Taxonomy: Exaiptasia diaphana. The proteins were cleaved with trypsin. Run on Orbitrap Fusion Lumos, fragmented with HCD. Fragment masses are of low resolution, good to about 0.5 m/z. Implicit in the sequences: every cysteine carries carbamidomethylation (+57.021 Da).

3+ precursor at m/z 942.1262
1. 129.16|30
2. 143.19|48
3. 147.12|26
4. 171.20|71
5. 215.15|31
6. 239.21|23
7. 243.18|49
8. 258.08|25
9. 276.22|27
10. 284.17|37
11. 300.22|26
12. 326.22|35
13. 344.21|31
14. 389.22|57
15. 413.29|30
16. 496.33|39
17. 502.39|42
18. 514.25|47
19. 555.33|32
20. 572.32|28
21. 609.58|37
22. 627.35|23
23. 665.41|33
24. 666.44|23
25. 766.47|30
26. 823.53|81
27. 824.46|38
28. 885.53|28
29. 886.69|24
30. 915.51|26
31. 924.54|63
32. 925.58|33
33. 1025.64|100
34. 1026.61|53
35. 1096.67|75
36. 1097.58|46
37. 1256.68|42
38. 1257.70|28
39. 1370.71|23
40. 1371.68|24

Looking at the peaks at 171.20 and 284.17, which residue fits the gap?
They sit 112.97 apart, and that matches leucine or isoleucine (L/I) (residue mass 113.08).

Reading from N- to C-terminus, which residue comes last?
K (lysine).

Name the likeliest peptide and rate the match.
- AVLETIDNDNLQQNCATTGTYLLEK - very strong

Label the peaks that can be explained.
- 1025.64: y9
- 823.53: y7
- 1096.67: y10
- 171.20: b2
- 924.54: y8
- 389.22: y3
- 1026.61: y9 M+1
- 143.19: a2
- 514.25: b5
- 1097.58: y10 M+1
- 502.39: y4
- 1256.68: y11
- 496.33: b5-H2O
- 824.46: y7 M+1
- 284.17: b3
- 665.41: y5
- 925.58: y8 M+1
- 413.29: b4
- 129.16: y1-H2O
- 766.47: y6
- 1257.70: y11 M+1
- 276.22: y2
- 147.12: y1
- 258.08: y2-H2O or b5++
- 1371.68: y12 M+1
- 1370.71: y12
- 627.35: b6

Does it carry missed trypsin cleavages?
None present.

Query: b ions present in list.
b2, b3, b4, b5 and b6.